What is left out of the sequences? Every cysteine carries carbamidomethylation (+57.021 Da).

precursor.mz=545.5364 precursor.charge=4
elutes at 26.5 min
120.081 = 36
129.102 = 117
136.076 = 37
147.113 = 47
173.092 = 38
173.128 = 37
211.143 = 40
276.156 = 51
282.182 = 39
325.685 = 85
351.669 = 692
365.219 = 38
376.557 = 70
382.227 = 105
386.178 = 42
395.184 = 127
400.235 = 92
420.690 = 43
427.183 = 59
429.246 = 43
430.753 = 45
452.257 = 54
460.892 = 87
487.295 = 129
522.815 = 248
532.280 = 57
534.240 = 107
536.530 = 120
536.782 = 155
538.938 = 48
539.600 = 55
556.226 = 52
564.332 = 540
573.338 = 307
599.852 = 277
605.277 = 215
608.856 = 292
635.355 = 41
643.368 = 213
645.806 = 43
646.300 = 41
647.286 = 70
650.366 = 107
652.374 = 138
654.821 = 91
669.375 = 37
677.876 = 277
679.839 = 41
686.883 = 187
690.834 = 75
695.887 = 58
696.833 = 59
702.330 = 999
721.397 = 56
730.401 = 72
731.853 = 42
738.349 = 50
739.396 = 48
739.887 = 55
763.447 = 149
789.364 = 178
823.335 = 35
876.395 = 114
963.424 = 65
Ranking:
#1 KPVSTHLPLATASSSPAEEEK, 99%
Modifications: none | Molecular formula: C94H155N25O34 | Mass error: -0.2 ppm | Explained intensity: 75% | Residues whose order the peaks leave open: K1-H6
Peak labels:
147.11  y(1)
276.16  y(2)
534.24  y(4)
605.28  y(5)
702.33  y(6)
351.67  y(6)++
789.36  y(7)
395.18  y(7)++
876.40  y(8)
963.42  y(9)
650.37  b(6)
325.69  b(6)++
763.45  b(7)
382.23  b(7)++
430.75  b(8)++
487.30  b(9)++
522.82  b(10)++
573.34  b(11)++
608.86  b(12)++
652.37  b(13)++
695.89  b(14)++
129.10  y(1)-H2O
386.18  y(7)-H2O++
564.33  b(11)-H2O++
599.85  b(12)-H2O++
643.37  b(13)-H2O++
686.88  b(14)-H2O++
730.40  b(15)-H2O++
173.09  internal AT
211.14  internal LP
282.18  internal PLA
427.18  internal PAEE
556.23  internal PAEEE
635.36  internal PVSTHL

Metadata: Experimental condition: run type: standard. MS2 fragmentation method: HCD. The peptides are synthetic standards.